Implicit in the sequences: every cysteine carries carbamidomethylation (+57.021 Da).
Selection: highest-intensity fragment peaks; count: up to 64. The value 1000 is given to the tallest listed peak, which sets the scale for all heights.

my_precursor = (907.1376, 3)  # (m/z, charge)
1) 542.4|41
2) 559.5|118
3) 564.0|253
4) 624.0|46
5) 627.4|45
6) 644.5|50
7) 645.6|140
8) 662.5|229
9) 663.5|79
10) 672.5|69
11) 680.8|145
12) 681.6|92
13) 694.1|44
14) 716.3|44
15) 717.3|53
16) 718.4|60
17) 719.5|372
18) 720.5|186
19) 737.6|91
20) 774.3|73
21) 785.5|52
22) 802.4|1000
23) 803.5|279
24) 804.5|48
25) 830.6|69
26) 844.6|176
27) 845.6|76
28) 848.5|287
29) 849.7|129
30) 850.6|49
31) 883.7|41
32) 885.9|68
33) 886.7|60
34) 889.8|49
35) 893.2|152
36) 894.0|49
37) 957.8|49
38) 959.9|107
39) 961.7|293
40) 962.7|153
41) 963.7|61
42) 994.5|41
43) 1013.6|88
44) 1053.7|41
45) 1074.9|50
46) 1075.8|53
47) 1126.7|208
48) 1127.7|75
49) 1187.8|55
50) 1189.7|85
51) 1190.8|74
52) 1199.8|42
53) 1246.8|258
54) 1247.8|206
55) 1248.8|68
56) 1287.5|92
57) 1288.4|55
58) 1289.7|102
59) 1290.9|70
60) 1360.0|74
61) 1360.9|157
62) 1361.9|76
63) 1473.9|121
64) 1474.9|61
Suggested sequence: (carb)-QCRTNVPNIYAIGDIIEGPPLAHK
Assignment confidence: very likely, 85%
Modified residues: carbamylation on the N-terminus; Elemental formula: C119H191N35O36S; Explained intensity: 76%; Bond coverage: 13 of 23; Precursor neutral mass: 2718.391 Da; Stretches of unproven order: Q1-V6, P7-N8, P19-H23
Assignments:
662.5 y6
719.5 y7 +G
848.5 y8 +E
961.7 y9 +I
1074.9 y10 +I
1189.7 y11 +D
1246.8 y12 +G
624.0 y12^2
1360.0 y13 +I
680.8 y13^2
716.3 y14^2 +A
959.9 y18^2
802.4 b6
1013.6 b8 +PN
1126.7 b9 +I
564.0 b9^2
1289.7 b10 +Y
645.6 b10^2
1360.9 b11 +A
1473.9 b12 +I
737.6 b12^2
1287.5 b23^2
644.5 y6-H2O
830.6 y8-H2O
785.5 b6-NH3
663.5 y6+i
720.5 y7+i
803.5 b6+i
849.7 y8+i
962.7 y9+i
1127.7 b9+i
1190.8 y11+i
1247.8 y12+i
1290.9 b10+i
1361.9 b11+i
1474.9 b12+i

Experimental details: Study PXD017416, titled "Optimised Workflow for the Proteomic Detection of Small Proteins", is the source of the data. Taxon: Bacillus subtilis subsp. subtilis str. 168. Recorded for this sample: strain: 168 trp+; material: cells; extract: Lys-C digest; method: LTQ Orbitrap Elite, CID. MS/MS fragmentation: CID. Fragments were measured at unit resolution, so match them within 0.5 m/z.